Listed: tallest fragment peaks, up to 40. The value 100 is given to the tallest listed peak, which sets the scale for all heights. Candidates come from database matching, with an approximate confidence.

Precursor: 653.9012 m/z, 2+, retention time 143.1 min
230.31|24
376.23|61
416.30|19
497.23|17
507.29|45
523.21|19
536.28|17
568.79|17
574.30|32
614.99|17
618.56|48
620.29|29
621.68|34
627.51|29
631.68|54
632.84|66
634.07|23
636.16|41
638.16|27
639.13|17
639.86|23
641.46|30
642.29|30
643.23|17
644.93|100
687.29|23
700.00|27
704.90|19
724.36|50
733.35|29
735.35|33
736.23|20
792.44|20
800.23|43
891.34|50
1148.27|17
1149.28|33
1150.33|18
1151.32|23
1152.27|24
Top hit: (tmt)-WGTLLMK(tmt) (0.99)
Modified residues: a TMT 6/10/11-plex tag on the N-terminus and a TMT 6/10/11-plex tag on K7; Calculated mass: 1305.7885 Da; Share of listed intensity explained: 34%; Cleavages seen: 5 of 6; Protein match: Anoctamin-10 (ANO10, Q9NW15); Species: Homo sapiens; Neutral mass: 1305.788 Da; Order not fixed by the main ion series: G2-T3
Peak assignments:
230.31|24 "?"
376.23|61 "y1"
416.30|19 "b1"
497.23|17 "?"
507.29|45 "y2"
523.21|19 "?"
536.28|17 "?"
568.79|17 "?"
574.30|32 "b3"
614.99|17 "?"
618.56|48 "?"
620.29|29 "y3"
621.68|34 "?"
627.51|29 "?"
631.68|54 "?"
632.84|66 "?"
634.07|23 "?"
636.16|41 "?"
638.16|27 "?"
639.13|17 "?"
639.86|23 "?"
641.46|30 "?"
642.29|30 "?"
643.23|17 "?"
644.93|100 "p-H2O(2+)"
687.29|23 "b4"
700.00|27 "?"
704.90|19 "?"
724.36|50 "?"
733.35|29 "y4"
735.35|33 "?"
736.23|20 "?"
792.44|20 "?"
800.23|43 "b5"
891.34|50 "y6"
1148.27|17 "?"
1149.28|33 "?"
1150.33|18 "?"
1151.32|23 "?"
1152.27|24 "?"

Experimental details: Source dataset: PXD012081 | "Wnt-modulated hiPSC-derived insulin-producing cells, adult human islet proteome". The sample comes from Homo sapiens. Proteolysis: trypsin. Instrument: Orbitrap Fusion (fragmentation by CID). Expect fragment mass errors of up to 0.5 m/z.